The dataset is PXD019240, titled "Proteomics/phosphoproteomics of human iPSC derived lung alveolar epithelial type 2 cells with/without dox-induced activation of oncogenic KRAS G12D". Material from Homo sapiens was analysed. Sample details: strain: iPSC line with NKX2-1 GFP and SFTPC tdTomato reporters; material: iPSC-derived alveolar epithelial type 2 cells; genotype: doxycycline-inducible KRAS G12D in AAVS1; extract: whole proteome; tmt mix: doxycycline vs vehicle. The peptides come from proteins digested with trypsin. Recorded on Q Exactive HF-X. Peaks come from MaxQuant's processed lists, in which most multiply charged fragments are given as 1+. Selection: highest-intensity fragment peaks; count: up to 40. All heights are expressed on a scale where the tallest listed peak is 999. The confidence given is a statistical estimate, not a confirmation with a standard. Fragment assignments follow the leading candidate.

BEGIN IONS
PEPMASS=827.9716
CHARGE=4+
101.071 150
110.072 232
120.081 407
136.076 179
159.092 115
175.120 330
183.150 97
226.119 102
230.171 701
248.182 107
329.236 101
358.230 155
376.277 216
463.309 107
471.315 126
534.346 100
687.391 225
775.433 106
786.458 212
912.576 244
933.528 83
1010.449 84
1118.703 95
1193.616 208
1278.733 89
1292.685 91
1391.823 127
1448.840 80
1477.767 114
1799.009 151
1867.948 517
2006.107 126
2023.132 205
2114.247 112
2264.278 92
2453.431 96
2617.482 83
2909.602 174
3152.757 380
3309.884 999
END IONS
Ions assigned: 175.120: y1+ +R, 358.230: b1+ +(tmt)-Q, 471.315: b2+ +L, 687.391: b4+ +SE, 786.458: b5+ +V, 933.528: b6+ +F, 2114.247: b14+, 2453.431: b17+ +LPE, 101.071: Imm-Q, 120.081: Imm-F, 136.076: Imm-Y, 230.171: whole tag
Sequence: (tmt)-QLSEVFIQLPSRK(tmt)ELPEYYELIR (prob. 0.90)
Elemental formula: C148[13C]8H248N34[15N]2O42
Precursor error: -0.4 ppm
Share of listed intensity explained: 35%
Order not fixed by the main ion series: S3-E4, I7-E14, L15-E17, Y18-I22